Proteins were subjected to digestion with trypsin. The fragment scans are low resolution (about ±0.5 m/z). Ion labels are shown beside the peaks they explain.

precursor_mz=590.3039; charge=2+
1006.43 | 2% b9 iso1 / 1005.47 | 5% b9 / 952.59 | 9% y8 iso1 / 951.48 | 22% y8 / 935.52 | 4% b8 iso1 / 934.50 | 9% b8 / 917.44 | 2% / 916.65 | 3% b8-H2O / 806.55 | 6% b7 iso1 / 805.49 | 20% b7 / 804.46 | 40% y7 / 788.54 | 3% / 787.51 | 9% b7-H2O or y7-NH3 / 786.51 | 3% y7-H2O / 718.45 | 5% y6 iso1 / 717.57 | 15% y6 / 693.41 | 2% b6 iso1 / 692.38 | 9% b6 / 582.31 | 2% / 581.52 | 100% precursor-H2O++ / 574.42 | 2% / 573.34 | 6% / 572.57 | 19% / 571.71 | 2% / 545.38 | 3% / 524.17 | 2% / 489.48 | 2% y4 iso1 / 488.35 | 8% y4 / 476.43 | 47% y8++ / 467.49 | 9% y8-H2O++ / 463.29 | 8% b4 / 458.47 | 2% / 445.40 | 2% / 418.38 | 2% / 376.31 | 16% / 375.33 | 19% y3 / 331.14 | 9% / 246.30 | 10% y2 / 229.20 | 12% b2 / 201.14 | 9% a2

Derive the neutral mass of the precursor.
First m/z − 1.00728, then × 2: 1178.593 Da.

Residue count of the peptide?
Residues: 10.

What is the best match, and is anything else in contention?
- DLFSQTLEAR, 99%

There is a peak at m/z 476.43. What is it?
The annotation at m/z 476.43 is y8++, which stands for the last 8 residues (FSQTLEAR), charge 2+.

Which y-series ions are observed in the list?
y2, y3, y4, y6, y7 and y8.